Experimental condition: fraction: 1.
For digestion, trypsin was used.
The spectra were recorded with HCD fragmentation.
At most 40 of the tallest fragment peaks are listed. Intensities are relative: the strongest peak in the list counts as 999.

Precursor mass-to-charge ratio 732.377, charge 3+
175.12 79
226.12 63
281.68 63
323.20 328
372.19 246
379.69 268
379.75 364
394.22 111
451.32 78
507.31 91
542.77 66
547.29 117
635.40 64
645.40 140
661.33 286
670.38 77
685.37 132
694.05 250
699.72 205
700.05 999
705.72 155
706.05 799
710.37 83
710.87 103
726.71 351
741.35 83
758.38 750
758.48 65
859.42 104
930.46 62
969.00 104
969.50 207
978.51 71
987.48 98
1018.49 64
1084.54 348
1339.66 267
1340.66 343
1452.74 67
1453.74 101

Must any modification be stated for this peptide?
Yes, it is modified: a TMTpro tag on the N-terminus and phosphorylation on T3.

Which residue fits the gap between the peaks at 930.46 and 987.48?
The match is glycine (G): gap 57.02, residue mass 57.02.

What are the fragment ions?
758.38 = y8, 379.75 = b4-H3PO4(2+), 726.71 = parent-NH3(3+), 1084.54 = y12, 1340.66 = y15 M+1, 323.20 = b3-H3PO4(2+), 661.33 = y7, 379.69 = y8(2+), 1339.66 = y15, 372.19 = b3(2+), 699.72 = parent-H3PO4(3+), 645.40 = b3-H3PO4, 547.29 = b7-H2O(2+), 859.42 = y9, 710.87 = b11-H2O(2+) M+1, 1453.74 = y16 M+1, 987.48 = y11, 507.31 = b7-H3PO4(2+), 741.35 = y8-NH3, 710.37 = b11-H2O(2+), 175.12 = y1, 670.38 = b11-H3PO4(2+), 1452.74 = y16, 542.77 = y12(2+), 758.48 = b4-H3PO4, 226.12 = PGA internal, 281.68 = b2(2+), 930.46 = y10

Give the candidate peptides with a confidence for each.
  (+304.21)-TRT(+79.97)LPGTPGATPPASGSSR [0.85]
  (+304.21)-T(+79.97)RTLPGTPGATPPASGSSR [0.10]

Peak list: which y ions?
y1, y7, y8, y9, y10, y11, y12, y15 and y16.

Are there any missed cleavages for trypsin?
Number missed: 1, directly after R2.

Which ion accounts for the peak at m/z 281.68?
The signal at m/z 281.68 is annotated b2(2+): the first 2 residues (TR), charge 2+.